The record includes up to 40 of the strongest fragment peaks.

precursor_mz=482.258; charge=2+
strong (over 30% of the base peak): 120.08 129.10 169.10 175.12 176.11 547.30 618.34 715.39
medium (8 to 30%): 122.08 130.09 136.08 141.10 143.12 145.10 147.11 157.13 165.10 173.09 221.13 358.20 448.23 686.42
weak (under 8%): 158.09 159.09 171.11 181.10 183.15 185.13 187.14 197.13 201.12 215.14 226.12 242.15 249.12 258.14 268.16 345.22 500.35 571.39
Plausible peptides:
#1 FTPAVCGLR [secure, 99%]
Share of listed intensity explained: 59%; Bonds covered: 6 of 8; Neutral mass: 962.501 Da
Assigned peaks: 120.08 (Imm-F); 141.10 (int. PA-CO); 143.12 (int. AV-CO); 158.09 (y1-NH3); 169.10 (int. PA); 171.11 (int. AV); 175.12 (y1); 221.13 (a2); 249.12 (b2); 268.16 (int. PAV); 345.22 (y3); 358.20 (y7(2+)); 448.23 (y4); 547.30 (y5); 618.34 (y6); 715.39 (y7)

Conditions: The biological source of the sample is Mus musculus. Protease: trypsin. Instrument and fragmentation method: Q Exactive, HCD.